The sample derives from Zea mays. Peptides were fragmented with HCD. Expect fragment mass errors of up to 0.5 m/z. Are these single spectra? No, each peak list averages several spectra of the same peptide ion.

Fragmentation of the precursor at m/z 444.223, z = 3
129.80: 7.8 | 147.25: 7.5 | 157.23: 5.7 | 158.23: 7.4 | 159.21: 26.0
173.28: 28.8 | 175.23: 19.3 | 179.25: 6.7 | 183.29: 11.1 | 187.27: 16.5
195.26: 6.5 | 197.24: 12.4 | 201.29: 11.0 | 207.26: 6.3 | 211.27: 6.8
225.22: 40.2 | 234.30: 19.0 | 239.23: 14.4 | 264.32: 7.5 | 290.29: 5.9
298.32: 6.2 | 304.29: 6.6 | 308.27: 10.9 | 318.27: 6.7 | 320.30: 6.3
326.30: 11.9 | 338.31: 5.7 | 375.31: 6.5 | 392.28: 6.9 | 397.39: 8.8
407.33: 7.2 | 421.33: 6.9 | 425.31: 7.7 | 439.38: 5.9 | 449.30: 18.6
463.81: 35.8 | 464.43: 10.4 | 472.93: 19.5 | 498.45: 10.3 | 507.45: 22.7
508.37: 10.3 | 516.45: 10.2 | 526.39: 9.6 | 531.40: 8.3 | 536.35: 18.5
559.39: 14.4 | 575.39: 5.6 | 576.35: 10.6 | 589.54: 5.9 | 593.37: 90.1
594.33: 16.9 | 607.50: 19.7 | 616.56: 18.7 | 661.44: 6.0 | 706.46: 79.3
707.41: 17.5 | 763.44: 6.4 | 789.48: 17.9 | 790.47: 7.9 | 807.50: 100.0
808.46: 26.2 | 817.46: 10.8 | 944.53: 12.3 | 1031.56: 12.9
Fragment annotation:
  175.23 y1
  392.28 y3
  449.30 y4
  225.22 y4²⁺
  536.35 y5
  593.37 y6
  706.46 y7
  807.50 y8
  944.53 y9
  472.93 y9²⁺
  1031.56 y10
  516.45 y10²⁺
  616.56 y12²⁺
  187.27 b2
  157.23 y1-H2O
  158.23 y1-NH3
  318.27 y2-NH3
  375.31 y3-NH3
  575.39 y6-H2O
  576.35 y6-NH3
  789.48 y8-H2O
  463.81 y9-H2O²⁺
  304.29 b6-H2O²⁺
  159.21 a2
  607.50 y12-H2O²⁺ or b6-H2O
  594.33 y6 isotope
  707.41 y7 isotope
  808.46 y8 isotope
First choice: VSLSHTLGSGGC(cam)R
Assignment confidence: very high, 99%
Formula: C53H91N19O19S
Calculated monoisotopic mass: 1329.6459 Da
Matched intensity: 66%